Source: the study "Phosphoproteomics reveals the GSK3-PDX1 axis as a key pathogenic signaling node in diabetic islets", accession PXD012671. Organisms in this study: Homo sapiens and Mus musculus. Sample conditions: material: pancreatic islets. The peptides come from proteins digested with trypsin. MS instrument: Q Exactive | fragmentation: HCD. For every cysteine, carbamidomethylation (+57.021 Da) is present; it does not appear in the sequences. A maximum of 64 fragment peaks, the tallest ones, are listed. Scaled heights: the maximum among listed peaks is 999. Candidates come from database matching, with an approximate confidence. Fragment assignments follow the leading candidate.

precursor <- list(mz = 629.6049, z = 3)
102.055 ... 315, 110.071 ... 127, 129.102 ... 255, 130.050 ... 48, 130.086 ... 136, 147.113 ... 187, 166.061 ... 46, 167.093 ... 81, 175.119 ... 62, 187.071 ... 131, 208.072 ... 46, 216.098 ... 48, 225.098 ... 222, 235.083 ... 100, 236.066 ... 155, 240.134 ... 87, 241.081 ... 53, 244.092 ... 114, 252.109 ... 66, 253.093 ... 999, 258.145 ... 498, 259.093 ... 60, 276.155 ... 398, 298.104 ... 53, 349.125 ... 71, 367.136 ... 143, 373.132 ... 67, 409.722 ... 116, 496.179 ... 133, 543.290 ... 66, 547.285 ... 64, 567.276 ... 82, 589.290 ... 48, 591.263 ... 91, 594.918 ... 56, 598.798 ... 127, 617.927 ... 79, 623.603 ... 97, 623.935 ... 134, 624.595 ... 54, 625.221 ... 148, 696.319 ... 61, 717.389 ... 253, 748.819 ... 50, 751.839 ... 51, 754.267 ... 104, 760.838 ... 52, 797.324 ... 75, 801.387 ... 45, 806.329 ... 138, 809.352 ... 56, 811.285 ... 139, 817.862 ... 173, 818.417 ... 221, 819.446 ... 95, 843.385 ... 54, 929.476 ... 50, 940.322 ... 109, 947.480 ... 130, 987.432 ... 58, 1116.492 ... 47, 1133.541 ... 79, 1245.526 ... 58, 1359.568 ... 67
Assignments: 102.055 (E immonium) | 110.071 (H immonium) | 129.102 (y1-H2O) | 130.086 (y1-NH3) | 147.113 (y1) | 187.071 (internal-EG) | 216.098 (internal-NE-CO) | 225.098 (a2) | 235.083 (b2-H2O) | 241.081 (internal-EE-H2O) | 244.092 (internal-NE) | 252.109 (internal-HN) | 253.093 (b2) | 258.145 (y2-H2O) | 259.093 (internal-EE) | 276.155 (y2) | 349.125 (b3-H2O) | 367.136 (b3) | 373.132 (internal-NEE) | 409.722 (y7(2+)) | 496.179 (b4) | 547.285 (y4) | 567.276 (y10(2+)) | 591.263 (y15(3+)) | 623.603 (prec-H2O(3+)) | 623.935 (prec-NH3(3+)) | 625.221 (b5) | 696.319 (y12(2+)) | 717.389 (y6) | 748.819 (b13(2+)) | 751.839 (y13-H2O(2+)) | 754.267 (b6) | 760.838 (y13(2+)) | 797.324 (b14-H2O(2+)) | 806.329 (b14(2+)) | 809.352 (y14-NH3(2+)) | 811.285 (b7) | 817.862 (y14(2+)) | 929.476 (y8-H2O) | 940.322 (b8) | 947.480 (y8) | 1133.541 (y10)
ID: DHNEEEGEETGLRDEK
How sure: confident, 99%
Mods: none
Molecular formula: C74H115N23O35
Calculated mass: 1885.7926 Da
Matched intensity: 79%
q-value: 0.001
Protein: Leucine-rich repeat flightless-interacting protein 1 (LRRFIP1, Q32MZ4)
Residues: 497-512
Measured neutral mass: 1885.793 Da
Residues the ladder does not order: G11-L12